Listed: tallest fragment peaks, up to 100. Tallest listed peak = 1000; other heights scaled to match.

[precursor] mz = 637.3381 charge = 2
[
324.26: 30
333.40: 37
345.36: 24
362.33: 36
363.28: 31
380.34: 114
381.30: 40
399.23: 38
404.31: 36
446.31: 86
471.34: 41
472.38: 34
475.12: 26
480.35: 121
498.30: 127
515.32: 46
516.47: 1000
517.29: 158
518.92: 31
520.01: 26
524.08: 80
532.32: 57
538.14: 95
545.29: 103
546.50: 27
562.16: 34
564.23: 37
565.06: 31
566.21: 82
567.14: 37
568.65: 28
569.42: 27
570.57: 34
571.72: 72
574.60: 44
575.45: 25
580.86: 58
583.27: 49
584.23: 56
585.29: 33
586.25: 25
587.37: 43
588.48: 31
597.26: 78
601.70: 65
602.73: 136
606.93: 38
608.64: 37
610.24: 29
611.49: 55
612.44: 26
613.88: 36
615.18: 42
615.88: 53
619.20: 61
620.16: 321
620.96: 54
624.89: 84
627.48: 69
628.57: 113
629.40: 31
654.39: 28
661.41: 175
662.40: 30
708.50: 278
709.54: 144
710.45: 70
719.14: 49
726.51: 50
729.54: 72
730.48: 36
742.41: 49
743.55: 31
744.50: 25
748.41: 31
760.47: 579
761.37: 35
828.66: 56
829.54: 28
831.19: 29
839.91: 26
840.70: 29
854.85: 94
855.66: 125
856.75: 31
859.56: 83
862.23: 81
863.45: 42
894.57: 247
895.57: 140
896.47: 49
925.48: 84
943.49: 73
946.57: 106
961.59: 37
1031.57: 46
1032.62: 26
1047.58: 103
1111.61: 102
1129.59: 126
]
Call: LEHWYVTGLR
Confidence: high, 99%
PTMs: none
Error: +0.1 ppm
From protein: Intermembrane lipid transfer protein VPS13C (Vps13c, Q8BX70)
Position in protein: 578-587
Observed mass: 1272.662 Da
Annotated peaks:
* 345.36 = y3
* 362.33 = b3-18
* 380.34 = b3
* 381.30 = b3+i
* 446.31 = y4
* 516.47 = y8(2+)
* 545.29 = y5
* 566.21 = b4
* 567.14 = b4+i
* 628.57 = precursor-18(2+)
* 708.50 = y6
* 709.54 = y6+i
* 894.57 = y7
* 895.57 = y7+i
* 1031.57 = y8
* 1032.62 = y8+i

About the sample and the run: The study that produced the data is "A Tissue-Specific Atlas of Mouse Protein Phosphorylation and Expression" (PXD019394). Sample: Mus musculus. Recorded for this sample: run type: fraction series; material: brain; extract: whole proteome, in-gel tryptic digest; fraction: 1. The protease here was trypsin. Instrument: LTQ Orbitrap; fragmentation: CID. Low-resolution MS/MS; allow 0.5 m/z on fragment masses.